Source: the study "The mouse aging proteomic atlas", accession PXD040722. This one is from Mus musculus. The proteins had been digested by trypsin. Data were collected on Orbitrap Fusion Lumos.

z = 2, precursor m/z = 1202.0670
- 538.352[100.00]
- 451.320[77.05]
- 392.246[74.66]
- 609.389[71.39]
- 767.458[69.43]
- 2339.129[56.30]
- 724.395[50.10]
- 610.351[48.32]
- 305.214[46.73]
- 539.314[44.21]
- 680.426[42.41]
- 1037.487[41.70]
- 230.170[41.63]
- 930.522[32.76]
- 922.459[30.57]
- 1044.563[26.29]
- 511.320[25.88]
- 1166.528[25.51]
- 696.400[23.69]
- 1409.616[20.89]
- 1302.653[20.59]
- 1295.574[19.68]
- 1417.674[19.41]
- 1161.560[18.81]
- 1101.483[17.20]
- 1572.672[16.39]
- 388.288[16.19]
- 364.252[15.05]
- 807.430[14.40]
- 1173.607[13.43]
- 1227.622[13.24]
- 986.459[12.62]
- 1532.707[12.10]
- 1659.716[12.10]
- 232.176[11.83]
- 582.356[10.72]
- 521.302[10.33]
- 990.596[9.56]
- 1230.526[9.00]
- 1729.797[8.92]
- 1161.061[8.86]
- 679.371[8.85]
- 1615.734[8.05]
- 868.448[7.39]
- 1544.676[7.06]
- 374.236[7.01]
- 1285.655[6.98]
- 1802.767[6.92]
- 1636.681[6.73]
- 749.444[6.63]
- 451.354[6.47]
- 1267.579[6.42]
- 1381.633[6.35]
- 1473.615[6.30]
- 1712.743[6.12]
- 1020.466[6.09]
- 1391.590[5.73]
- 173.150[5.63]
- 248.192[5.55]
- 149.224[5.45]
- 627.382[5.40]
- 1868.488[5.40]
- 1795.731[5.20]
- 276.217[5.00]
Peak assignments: y1 +K(+304.21) = 451.32, y2 +S = 538.35, y3 +A = 609.39, y4 +A = 680.43, y5 +S = 767.46, y6 +Y = 930.52, y7 +N = 1044.56, y8 +E = 1173.61, y9 +E = 1302.65, y10 +D = 1417.67, y11 +D = 1532.71, b1 +(+304.21)-S = 392.25, b2 +F = 539.31, b3 +A = 610.35, b4 +N = 724.40, b6 +M(+15.99)D = 986.46, b7 +D = 1101.48, b8 +E = 1230.53, b10 +EN = 1473.62, b11 +Y = 1636.68, y5-H2O = 749.44, y12-CH4SO = 1615.73, b2-H2O = 521.30, b5-CH4SO = 807.43, b6-CH4SO = 922.46, b7-CH4SO = 1037.49, b8-CH4SO = 1166.53, b9-CH4SO = 1295.57, b10-CH4SO = 1409.62, b11-CH4SO = 1572.67, b12-CH4SO = 1659.72, a1 = 364.25, a2 = 511.32, a3 = 582.36, a4 = 696.40, cleaved tag = 305.21
Candidates, best first: {"(+304.21)-SFANM(+15.99)DDEENYSAASK(+304.21)": "99%"}
Chemical formula: C89[13C]14H157N21[15N]4O38S | Precursor error: +0.1 ppm | Bond coverage: 15 of 15 | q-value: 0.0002 | Stretches of unproven order: none